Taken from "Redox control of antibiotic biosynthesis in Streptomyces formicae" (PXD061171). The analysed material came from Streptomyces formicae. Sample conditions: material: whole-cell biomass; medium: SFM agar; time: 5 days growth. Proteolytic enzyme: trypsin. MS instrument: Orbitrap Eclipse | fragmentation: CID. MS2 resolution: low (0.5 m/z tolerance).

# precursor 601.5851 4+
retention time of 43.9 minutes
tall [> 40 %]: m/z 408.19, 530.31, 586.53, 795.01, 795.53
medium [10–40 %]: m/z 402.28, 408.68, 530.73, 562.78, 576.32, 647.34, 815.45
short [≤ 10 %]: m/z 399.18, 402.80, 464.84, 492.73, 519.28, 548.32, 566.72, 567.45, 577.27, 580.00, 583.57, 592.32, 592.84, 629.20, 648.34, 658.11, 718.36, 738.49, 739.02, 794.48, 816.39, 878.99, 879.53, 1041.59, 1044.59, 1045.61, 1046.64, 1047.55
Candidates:
- [TMTpro]-RRPAPAQEPPALPAAGSQER (0.90)
Formula: C97[13C]7H172N32[15N]2O31; Calculated monoisotopic mass: 2402.3103 Da; Cleavages seen: 6 of 19; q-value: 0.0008; Protein match: Circadian input-output histidine kinase CikA (KY5_5876, A0A291QHD3); Location: 1665-1684; Residues the ladder does not order: R1-A11, S17-R20
Ions assigned:
| m/z | ion |
|---|---|
| 519.28 | y4 |
| 576.32 | y5 |
| 647.34 | y6 |
| 718.36 | y7 |
| 815.45 | y8 |
| 408.19 | y8²⁺ |
| 464.84 | y9²⁺ |
| 738.49 | b11²⁺ |
| 795.01 | b12²⁺ |
| 530.31 | b12³⁺ |
| 562.78 | b13³⁺ |
| 878.99 | b14²⁺ |
| 586.53 | b14³⁺ |
| 1041.59 | b18-H2O²⁺ |
| 629.20 | b16³⁺ or y6-H2O |
| 577.27 | y5 iso1 |
| 648.34 | y6 iso1 |
| 816.39 | y8 iso1 |